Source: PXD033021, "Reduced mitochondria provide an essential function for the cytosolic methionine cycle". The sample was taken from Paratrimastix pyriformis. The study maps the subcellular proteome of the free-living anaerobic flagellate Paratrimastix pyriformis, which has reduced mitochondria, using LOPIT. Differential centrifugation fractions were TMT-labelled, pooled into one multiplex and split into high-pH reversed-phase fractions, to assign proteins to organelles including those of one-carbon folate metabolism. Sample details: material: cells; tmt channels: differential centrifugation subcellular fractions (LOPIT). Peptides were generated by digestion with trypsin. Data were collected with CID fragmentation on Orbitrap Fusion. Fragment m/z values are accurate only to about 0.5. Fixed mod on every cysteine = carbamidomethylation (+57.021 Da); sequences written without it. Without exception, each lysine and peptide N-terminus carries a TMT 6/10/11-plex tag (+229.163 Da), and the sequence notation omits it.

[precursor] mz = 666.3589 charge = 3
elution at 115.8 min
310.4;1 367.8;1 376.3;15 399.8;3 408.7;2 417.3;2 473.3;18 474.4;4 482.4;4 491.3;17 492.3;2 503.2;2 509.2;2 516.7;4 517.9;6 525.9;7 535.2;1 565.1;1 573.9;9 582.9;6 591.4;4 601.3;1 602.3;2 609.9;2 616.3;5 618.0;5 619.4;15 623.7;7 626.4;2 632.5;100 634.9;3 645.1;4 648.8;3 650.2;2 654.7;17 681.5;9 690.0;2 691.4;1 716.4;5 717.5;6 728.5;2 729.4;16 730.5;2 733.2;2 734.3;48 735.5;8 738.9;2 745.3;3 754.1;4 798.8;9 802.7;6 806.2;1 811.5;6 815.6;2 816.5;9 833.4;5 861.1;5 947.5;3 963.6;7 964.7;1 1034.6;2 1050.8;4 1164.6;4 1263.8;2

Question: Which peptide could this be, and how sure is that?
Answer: {"SADLLSFSNVDQDK": "99%"}

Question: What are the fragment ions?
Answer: 376.3 -> y1, 473.3 -> y2-H2O or b7-H2O(2+), 482.4 -> b7(2+), 491.3 -> y2, 492.3 -> y2+i, 503.2 -> b3, 516.7 -> b8-H2O(2+), 517.9 -> y7(2+), 525.9 -> b8(2+), 573.9 -> b9-H2O(2+), 591.4 -> y8(2+), 602.3 -> y3-NH3, 616.3 -> b4, 619.4 -> y3, 632.5 -> b10(2+), 634.9 -> y9(2+), 690.0 -> b11(2+), 716.4 -> y4-H2O, 729.4 -> b5, 730.5 -> b5+i, 734.3 -> y4, 735.5 -> y4+i, 754.1 -> b12(2+), 811.5 -> b13(2+), 816.5 -> b6, 833.4 -> y5, 947.5 -> y6, 963.6 -> b7, 964.7 -> b7+i, 1034.6 -> y7, 1164.6 -> b9

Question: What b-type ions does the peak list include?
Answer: b3, b4, b5, b6, b7, b8, b9, b10, b11, b12 and b13.

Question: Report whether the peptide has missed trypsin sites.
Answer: No, none.

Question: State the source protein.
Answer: Uncharacterized protein (PAPYR_8664, A0ABQ8UA89), residues 111 to 124.